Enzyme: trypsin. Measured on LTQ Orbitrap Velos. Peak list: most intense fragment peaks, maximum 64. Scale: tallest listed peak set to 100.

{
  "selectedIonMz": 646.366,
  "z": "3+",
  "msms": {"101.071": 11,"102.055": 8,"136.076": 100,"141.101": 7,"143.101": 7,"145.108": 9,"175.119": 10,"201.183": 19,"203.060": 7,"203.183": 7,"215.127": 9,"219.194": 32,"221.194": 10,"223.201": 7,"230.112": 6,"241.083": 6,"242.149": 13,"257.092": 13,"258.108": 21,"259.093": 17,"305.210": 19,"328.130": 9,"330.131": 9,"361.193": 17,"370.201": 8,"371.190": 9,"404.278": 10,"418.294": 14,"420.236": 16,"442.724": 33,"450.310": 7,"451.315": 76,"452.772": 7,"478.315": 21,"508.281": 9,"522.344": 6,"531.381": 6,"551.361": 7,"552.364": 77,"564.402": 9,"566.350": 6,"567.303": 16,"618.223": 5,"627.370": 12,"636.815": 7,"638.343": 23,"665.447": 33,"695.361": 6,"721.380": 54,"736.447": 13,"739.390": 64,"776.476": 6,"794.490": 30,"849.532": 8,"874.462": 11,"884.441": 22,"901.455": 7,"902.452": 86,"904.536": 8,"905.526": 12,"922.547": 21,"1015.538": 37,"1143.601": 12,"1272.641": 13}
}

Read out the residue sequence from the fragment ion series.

The neutral mass of the precursor (m/z 646.366, 3+) is 1936.076 Da.

y series | from C-terminus | start H2O + H+ (19.018):
y1 451.315: +432.297 = K(+304.21)
y2 552.364: +101.049 = T
y3 665.447: +113.083 = L/I
y4 794.490: +129.043 = E
y5 922.547: +128.057 = Q
From the last y ion to the intact peptide (MH+): 1014.54 = a stretch that the mass alone does not identify

b series, read from the N-terminus, beginning at a proton (1.007):
b1 420.236: +419.229 = D with the terminal +304.21
b2 567.303: +147.067 = F
b3 638.343: +71.040 = A
b4 739.390: +101.047 = T
b5 902.452: +163.062 = Y
b6 1015.538: +113.086 = L/I
b7 1143.601: +128.063 = Q
b8 1272.641: +129.040 = E
Subtract the last b ion from the whole peptide (MH+, less water): 646.43 = a stretch that the mass alone does not identify

Match = [+304.2054]-DFATYIQELTK[+304.2054], mass (calc.) = 1936.077 Da. The masses do not tell L from I, so that choice is not read from the ladders.

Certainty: 99%
Ions assigned: 101.07 (immonium Q) | 102.06 (immonium E) | 136.08 (immonium Y) | 230.11 (internal QE-CO) | 242.15 (internal IQ) | 258.11 (internal QE) | 305.21 (cleaved tag) | 371.19 (internal IQE) | 420.24 (b1) | 451.32 (y1) | 452.77 (y5-H2O 2+) | 552.36 (y2) | 567.30 (b2) | 638.34 (b3) | 665.45 (y3) | 721.38 (b4-H2O) | 739.39 (b4) | 776.48 (y4-H2O) | 794.49 (y4) | 874.46 (a5) | 884.44 (b5-H2O) | 902.45 (b5) | 904.54 (y5-H2O) | 905.53 (y5-NH3) | 922.55 (y5) | 1015.54 (b6) | 1143.60 (b7) | 1272.64 (b8)